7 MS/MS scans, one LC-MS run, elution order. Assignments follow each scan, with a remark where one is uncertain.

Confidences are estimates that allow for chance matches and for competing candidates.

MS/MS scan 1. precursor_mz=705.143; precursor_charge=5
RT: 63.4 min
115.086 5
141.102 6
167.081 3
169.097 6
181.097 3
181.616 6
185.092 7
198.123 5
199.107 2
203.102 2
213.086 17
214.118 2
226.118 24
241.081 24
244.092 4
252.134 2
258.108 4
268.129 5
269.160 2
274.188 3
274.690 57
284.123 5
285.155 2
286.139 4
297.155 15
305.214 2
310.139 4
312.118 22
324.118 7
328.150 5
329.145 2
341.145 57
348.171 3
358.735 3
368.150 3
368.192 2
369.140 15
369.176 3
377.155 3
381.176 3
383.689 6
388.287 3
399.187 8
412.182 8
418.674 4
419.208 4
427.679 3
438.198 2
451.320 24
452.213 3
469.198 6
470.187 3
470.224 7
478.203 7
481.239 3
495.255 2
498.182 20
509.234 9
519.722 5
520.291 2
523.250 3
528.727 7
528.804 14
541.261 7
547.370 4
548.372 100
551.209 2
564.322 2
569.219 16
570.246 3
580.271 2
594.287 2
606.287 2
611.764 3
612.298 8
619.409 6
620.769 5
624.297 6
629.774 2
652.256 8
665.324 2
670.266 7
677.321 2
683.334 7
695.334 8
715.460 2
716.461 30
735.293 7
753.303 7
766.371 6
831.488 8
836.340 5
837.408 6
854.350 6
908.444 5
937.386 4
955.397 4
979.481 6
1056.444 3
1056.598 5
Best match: (+42.01)-S(+79.97)EAGEATTTTTTTLPQAPTEAAAAAPQDPAPK(+304.21)
Confidence in the match: 0.90
Runners-up: none
Chemical formula: C140[13C]7H239N36[15N]2O59P
Fragment annotation: y1 = 451.320 | y2 = 548.372 | y2^2+ = 274.690 | y3 = 619.409 | y4 = 716.461 | y4^2+ = 358.735 | y5 = 831.488 | y7 = 1056.598 | y7^2+ = 528.804 | y8^2+ = 564.322 | y7-NH3^2+ = 520.291 | b2-H3PO4 = 241.081 | b3-H3PO4 = 312.118 | b4-H3PO4 = 369.140 | b5-H3PO4 = 498.182 | b6-H3PO4 = 569.219 | b7-H3PO4 = 670.266 | internal-AP-CO = 141.102 | internal-AP = 169.097 | internal-PT-H2O = 181.097 | internal-DP-CO = 185.092 | internal-PQ-CO = 198.123 | internal-PT = 199.107 | internal-TT = 203.102 | internal-DP = 213.086 | internal-AAA = 214.118 | internal-PQ = 226.118 | internal-QD = 244.092 | internal-EAG = 258.108 | internal-DPA = 284.123 | internal-AAAA = 285.155 | internal-PQA = 297.155 | internal-PTE-H2O = 310.139 | internal-PTE = 328.150 | internal-AGEA = 329.145 | internal-PQD = 341.145 | internal-AAPQ = 368.192 | internal-DPAP = 381.176 | internal-APTE = 399.187 | internal-APQD = 412.182 | internal-PQDP = 438.198 | internal-PTEAA = 470.224 | internal-PQAPT = 495.255 | internal-PQDPA = 509.234 | internal-PTEAAA = 541.261 | internal-PQDPAP = 606.287 | internal-PQAPTE = 624.297 | cleaved tag = 305.214

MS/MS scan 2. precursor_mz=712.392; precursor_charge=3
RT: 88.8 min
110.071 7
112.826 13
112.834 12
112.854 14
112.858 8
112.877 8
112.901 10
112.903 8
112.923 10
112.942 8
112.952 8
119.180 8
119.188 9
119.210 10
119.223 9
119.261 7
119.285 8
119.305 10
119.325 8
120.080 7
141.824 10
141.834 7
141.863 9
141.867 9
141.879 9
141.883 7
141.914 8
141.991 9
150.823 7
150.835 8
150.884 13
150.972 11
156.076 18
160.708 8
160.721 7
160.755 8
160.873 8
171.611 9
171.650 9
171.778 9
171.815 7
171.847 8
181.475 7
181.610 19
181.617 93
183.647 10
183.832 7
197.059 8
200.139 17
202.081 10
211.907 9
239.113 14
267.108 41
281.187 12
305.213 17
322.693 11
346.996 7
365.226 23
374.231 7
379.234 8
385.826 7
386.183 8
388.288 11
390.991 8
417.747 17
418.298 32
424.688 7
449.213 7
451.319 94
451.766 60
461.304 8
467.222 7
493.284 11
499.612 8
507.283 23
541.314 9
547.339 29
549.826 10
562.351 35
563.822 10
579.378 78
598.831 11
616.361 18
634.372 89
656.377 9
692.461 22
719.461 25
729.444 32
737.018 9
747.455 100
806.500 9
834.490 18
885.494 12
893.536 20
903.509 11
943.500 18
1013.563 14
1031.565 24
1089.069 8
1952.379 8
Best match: (+304.21)-IESLSS(+79.97)QLSNLQK(+304.21)
Confidence in the match: 0.98
Runners-up: none
Chemical formula: C77[13C]14H158N19[15N]4O32P
Fragment annotation: y1 = 451.319 | y2 = 579.378 | y3 = 692.461 | y4 = 806.500 | y5 = 893.536 | b1 = 418.298 | b2 = 547.339 | b3 = 634.372 | b4 = 747.455 | b5 = 834.490 | y2-NH3 = 562.351 | b3-H2O = 616.361 | b4-H2O = 729.444 | b6-H3PO4 = 903.509 | b7-H3PO4 = 1031.565 | a4 = 719.461 | cleaved tag = 305.213

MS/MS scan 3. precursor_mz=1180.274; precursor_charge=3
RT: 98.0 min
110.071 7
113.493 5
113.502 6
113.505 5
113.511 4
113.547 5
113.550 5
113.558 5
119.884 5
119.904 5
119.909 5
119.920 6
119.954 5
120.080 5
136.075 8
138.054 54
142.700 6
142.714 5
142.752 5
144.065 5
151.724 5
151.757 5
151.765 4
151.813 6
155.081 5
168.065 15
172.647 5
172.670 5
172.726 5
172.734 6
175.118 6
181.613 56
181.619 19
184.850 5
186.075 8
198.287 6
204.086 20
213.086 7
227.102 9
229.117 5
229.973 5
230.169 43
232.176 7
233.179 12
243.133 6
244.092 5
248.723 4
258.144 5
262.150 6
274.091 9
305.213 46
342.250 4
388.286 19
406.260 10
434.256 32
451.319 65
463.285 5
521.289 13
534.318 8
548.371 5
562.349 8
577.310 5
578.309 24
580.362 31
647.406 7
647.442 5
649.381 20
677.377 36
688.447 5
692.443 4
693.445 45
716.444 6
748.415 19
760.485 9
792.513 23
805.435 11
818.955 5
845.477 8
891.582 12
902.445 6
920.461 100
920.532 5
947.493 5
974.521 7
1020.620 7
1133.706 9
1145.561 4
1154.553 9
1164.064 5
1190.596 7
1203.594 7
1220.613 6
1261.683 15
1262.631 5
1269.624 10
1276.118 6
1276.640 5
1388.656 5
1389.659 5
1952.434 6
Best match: (+304.21)-ESGVAGDPWK(+304.21)EETDT(+79.97)DLEVVLEK(+304.21)
Confidence in the match: 0.55
Runners-up: (+304.21)-ESGVAGDPWK(+304.21)EET(+79.97)DTDLEVVLEK(+304.21) 0.45
The site of the modification is ambiguous.
Fragment annotation, assuming the first: y1 = 451.319 | y2 = 580.362 | y3 = 693.445 | y4 = 792.513 | y5 = 891.582 | y6 = 1020.620 | y7 = 1133.706 | b1 = 434.256 | b2 = 521.289 | b3 = 578.309 | b4 = 677.377 | b5 = 748.415 | b6 = 805.435 | b7 = 920.461 | b9 = 1203.594 | b12^2+ = 947.493 | y2-H2O = 562.349 | b7-H2O = 902.445 | b16-H3PO4^2+ = 1154.553 | a1 = 406.260 | a4 = 649.381 | internal-AGD = 244.092 | internal-PWK(+304.21) = 716.444 | internal-PWK(+304.21)E = 845.477 | internal-PWK(+304.21)EE = 974.521 | cleaved tag = 305.213

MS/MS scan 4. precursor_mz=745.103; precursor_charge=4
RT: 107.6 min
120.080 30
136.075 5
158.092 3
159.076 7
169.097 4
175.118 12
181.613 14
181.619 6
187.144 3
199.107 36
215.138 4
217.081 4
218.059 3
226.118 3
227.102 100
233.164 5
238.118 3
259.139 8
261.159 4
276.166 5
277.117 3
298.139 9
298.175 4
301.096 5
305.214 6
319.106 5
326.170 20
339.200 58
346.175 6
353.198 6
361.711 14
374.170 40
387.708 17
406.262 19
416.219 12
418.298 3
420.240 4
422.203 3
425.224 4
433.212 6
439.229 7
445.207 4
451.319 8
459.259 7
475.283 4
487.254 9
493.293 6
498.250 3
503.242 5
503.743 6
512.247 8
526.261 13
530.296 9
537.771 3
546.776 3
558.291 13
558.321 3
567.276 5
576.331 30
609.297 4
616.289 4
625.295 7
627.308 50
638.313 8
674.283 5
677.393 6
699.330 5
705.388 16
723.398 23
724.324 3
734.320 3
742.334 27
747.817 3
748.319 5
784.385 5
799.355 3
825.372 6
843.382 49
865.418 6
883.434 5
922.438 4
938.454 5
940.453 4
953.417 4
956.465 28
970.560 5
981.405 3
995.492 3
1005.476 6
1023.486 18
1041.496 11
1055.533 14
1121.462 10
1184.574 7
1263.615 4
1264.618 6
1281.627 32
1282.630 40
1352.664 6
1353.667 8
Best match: (+304.21)-TST(+79.97)FC(+57.02)GTPEFLAPEVLTDTSYTR
Confidence in the match: 0.95
Runners-up: (+304.21)-TS(+79.97)TFC(+57.02)GTPEFLAPEVLTDTSYTR 0.05
The site of the modification is ambiguous.
Chemical formula: C122[13C]7H199N28[15N]2O46PS
Fragment annotation, assuming the first: y1 = 175.118 | y2 = 276.166 | y3 = 439.229 | y4 = 526.261 | y5 = 627.308 | y6 = 742.334 | y7 = 843.382 | y8 = 956.465 | y9 = 1055.533 | y10 = 1184.574 | y11 = 1281.627 | y12 = 1352.664 | b1 = 406.262 | b2 = 493.293 | b5 = 981.405 | y1-NH3 = 158.092 | y2-NH3 = 259.139 | y5-H2O = 609.297 | y6-H2O = 724.324 | y7-H2O = 825.372 | y8-H2O = 938.454 | y11-H2O = 1263.615 | b2-H2O = 475.283 | b3-H3PO4 = 576.331 | b4-H3PO4 = 723.398 | b5-H3PO4 = 883.434 | b6-H3PO4 = 940.453 | b7-H3PO4 = 1041.496 | b7-H2O = 1121.462 | internal-APE = 298.139 | internal-C(+57.02)GT-H2O = 301.096 | internal-C(+57.02)GT = 319.106 | internal-PEV = 326.170 | internal-PEF = 374.170 | internal-PEFL = 487.254 | internal-PEFLA = 558.291 | F immonium = 120.080 | Y immonium = 136.075 | cleaved tag = 305.214 | y11-H2O isotope = 1264.618 | y11 isotope = 1282.630 | y12 isotope = 1353.667

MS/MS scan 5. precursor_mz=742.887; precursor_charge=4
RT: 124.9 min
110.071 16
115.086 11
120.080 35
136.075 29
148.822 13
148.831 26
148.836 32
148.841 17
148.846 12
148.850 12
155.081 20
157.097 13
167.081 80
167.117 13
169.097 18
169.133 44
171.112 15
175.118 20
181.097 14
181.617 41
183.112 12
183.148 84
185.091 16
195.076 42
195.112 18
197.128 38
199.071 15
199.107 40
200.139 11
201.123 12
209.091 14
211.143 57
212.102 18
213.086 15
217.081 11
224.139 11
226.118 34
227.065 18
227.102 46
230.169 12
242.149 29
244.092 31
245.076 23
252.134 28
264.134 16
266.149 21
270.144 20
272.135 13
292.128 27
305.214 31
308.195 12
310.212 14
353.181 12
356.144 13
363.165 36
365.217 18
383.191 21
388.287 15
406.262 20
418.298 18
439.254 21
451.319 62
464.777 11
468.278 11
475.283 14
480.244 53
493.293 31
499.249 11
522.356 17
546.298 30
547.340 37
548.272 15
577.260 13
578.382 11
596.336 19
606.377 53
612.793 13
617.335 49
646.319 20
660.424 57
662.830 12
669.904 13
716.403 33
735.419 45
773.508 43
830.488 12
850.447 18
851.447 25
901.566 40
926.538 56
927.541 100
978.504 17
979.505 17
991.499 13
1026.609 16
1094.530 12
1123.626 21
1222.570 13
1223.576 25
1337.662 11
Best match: (+304.21)-TSIEDQDELS(+79.97)SLLQVPLVAGTVNR
Confidence in the match: 0.50
Runners-up: (+304.21)-TSIEDQDELSS(+79.97)LLQVPLVAGTVNR 0.45
The site of the modification is ambiguous.
Fragment annotation, assuming the first: y1 = 175.118 | y5 = 546.298 | y6 = 617.335 | y7 = 716.403 | y9 = 926.538 | b1 = 406.262 | b2 = 493.293 | b3 = 606.377 | b4 = 735.419 | b5 = 850.447 | b6 = 978.504 | b8 = 1222.570 | y2-NH3 = 272.135 | b2-H2O = 475.283 | a3 = 578.382 | cleaved tag = 305.214 | b6 isotope = 979.505

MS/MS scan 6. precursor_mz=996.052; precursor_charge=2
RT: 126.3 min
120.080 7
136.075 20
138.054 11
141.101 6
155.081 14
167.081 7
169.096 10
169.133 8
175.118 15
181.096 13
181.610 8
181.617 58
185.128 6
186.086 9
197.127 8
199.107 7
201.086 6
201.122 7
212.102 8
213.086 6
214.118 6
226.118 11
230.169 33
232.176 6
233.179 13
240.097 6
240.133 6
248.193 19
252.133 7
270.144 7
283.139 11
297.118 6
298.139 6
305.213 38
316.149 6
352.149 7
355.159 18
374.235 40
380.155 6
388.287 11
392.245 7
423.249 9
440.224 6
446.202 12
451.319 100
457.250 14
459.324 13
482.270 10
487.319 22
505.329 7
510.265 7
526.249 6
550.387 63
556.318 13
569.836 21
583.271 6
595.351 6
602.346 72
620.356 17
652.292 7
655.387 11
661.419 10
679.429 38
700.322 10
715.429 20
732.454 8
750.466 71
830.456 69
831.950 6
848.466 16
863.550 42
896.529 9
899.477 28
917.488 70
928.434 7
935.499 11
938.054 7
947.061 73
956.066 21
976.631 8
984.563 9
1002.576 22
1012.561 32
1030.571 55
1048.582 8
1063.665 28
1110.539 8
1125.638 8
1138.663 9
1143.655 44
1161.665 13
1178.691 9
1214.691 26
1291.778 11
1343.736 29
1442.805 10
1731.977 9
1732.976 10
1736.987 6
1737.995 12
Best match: (+304.21)-S(+79.97)LDLDSIIAEVK(+304.21)
Confidence in the match: 0.99
Runners-up: none
Chemical formula: C73[13C]14H150N15[15N]4O30P
Fragment annotation: y1 = 451.319 | y2 = 550.387 | y3 = 679.429 | y4 = 750.466 | y5 = 863.550 | y6 = 976.631 | y7 = 1063.665 | y8 = 1178.691 | y9 = 1291.778 | b3 = 700.322 | b5 = 928.434 | y3-H2O = 661.419 | y4-H2O = 732.454 | y8-NH3 = 1161.665 | b2-H3PO4 = 487.319 | b3-H3PO4 = 602.346 | b4-H3PO4 = 715.429 | b5-H3PO4 = 830.456 | b6-H3PO4 = 917.488 | b7-H3PO4 = 1030.571 | b7-H2O = 1110.539 | b8-H3PO4 = 1143.655 | b9-H3PO4 = 1214.691 | b10-H3PO4 = 1343.736 | b11-H3PO4 = 1442.805 | precursor-H3PO4^2+ = 947.061 | internal-IA = 185.128 | internal-AE = 201.086 | internal-SI = 201.122 | internal-LDS-H2O = 298.139 | internal-LDS = 316.149 | cleaved tag = 305.213

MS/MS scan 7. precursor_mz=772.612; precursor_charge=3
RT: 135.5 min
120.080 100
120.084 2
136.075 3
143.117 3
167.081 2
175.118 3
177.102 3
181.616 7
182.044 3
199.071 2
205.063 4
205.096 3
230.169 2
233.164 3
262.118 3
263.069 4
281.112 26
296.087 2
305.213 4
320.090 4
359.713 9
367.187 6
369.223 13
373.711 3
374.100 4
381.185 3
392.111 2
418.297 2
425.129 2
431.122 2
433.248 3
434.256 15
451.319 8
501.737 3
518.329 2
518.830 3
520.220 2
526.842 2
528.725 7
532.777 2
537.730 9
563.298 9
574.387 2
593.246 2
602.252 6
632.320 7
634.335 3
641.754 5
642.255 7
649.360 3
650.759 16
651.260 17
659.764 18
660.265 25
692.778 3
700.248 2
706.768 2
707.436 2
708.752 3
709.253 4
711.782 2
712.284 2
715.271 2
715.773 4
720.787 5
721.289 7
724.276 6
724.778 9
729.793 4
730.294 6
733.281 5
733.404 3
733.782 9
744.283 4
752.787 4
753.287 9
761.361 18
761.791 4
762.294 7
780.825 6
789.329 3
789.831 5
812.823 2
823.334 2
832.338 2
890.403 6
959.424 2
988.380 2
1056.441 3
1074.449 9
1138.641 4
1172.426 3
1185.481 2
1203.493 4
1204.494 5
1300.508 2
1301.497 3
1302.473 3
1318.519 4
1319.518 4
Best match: (+304.21)-EES(+79.97)EES(+79.97)DEDM(+15.99)GFGLFD
Confidence in the match: 0.99
Runners-up: none
Chemical formula: C84[13C]7H133N17[15N]2O45P2S
Fragment annotation: y2 = 281.112 | b1 = 434.256 | b2 = 563.298 | b3 = 730.294 | b5 = 988.380 | b3-H3PO4 = 632.320 | b3-H2O = 712.284 | b4-H3PO4 = 761.361 | b5-H3PO4 = 890.403 | b7-H3PO4 = 1172.426 | internal-GFG = 262.118 | internal-DM(+15.99)G = 320.090 | internal-EDM(+15.99)-H2O = 374.100 | internal-EDM(+15.99) = 392.111 | F immonium = 120.080 | cleaved tag = 305.213

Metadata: Sample: Homo sapiens. Sample details: strain: RPE1; material: cells; tmt mix: wild type and Cdh1 mutant, barasertib and untreated. The digest was prepared with trypsin. Mass spectrometer: Orbitrap Eclipse. Fragmentation method: HCD.